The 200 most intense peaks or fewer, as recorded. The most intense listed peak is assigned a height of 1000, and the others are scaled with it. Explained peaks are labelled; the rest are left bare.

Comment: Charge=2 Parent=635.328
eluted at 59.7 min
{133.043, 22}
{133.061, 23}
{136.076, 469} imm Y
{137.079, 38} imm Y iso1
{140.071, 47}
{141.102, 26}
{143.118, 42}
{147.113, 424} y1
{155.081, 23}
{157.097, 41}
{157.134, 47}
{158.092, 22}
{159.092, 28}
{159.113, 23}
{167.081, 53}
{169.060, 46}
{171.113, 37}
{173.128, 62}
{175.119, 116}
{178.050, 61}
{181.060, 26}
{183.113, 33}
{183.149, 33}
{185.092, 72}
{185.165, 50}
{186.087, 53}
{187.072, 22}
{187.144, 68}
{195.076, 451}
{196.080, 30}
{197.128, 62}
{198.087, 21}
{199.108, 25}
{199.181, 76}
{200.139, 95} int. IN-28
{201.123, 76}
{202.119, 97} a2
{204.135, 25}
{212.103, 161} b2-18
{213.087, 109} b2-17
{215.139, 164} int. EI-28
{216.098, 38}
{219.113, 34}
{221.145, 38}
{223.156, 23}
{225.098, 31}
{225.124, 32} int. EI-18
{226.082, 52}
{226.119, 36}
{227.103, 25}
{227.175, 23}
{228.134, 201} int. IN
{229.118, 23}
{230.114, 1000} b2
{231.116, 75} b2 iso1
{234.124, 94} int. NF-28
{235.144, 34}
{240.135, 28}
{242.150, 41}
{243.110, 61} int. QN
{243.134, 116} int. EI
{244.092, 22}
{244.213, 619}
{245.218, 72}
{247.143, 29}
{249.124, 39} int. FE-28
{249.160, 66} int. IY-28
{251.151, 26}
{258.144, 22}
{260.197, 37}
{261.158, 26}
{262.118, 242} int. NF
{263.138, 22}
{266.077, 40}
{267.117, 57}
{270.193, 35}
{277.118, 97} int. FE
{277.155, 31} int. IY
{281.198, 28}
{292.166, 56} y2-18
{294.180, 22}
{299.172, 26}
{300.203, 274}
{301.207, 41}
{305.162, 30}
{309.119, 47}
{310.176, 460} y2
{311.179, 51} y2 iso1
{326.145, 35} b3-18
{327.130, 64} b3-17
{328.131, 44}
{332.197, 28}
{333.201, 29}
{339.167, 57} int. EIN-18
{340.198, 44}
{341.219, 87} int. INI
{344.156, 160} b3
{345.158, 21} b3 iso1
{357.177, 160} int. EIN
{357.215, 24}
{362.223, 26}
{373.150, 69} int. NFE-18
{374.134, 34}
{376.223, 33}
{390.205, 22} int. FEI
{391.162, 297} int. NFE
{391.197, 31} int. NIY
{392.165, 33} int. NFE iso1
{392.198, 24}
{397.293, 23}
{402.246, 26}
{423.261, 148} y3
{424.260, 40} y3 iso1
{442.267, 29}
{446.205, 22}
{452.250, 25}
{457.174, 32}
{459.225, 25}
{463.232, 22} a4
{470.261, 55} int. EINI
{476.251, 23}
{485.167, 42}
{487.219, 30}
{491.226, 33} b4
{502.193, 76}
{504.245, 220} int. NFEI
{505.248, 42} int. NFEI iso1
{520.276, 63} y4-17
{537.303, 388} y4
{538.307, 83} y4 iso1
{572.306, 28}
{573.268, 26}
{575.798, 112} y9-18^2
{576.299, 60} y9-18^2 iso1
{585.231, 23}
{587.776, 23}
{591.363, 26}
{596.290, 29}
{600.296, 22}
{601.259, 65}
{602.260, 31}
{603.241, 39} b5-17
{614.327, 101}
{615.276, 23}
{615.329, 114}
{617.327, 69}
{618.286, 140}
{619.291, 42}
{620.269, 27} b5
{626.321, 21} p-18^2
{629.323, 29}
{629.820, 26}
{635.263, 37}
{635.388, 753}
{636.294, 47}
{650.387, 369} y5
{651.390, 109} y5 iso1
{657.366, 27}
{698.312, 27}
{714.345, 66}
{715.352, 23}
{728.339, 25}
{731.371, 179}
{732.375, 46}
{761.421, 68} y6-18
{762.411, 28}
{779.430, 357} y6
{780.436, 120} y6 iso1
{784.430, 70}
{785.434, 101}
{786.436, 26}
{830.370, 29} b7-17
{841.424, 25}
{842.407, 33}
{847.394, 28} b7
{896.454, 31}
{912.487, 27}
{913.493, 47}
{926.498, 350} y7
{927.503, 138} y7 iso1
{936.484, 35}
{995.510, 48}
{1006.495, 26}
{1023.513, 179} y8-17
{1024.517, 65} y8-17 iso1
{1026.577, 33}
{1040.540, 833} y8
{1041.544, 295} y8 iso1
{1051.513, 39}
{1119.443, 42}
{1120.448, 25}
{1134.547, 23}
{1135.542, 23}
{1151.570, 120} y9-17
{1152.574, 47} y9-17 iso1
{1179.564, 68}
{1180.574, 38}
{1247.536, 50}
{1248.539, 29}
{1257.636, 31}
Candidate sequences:
* TQNFEINIYK (prob. 99%)
Modified residues: none
Monoisotopic mass: 1268.6401 Da
Intensity explained: 57%
Backbone bonds with an ion: 8 of 9
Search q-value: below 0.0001
Taxon: Entamoeba histolytica
Measured neutral mass: 1268.641 Da

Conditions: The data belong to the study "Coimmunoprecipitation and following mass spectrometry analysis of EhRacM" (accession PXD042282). Species of origin: Entamoeba histolytica HM-1:IMSS. The sample: strain: HM-1:IMSS; material: trophozoites; genotype: empty vector (pEhEx-HA mock); treatment: DSP crosslinking; medium: BIS medium; extract: anti-HA co-immunoprecipitation eluate. Digestion: trypsin. The instrument used was Orbitrap Fusion Lumos.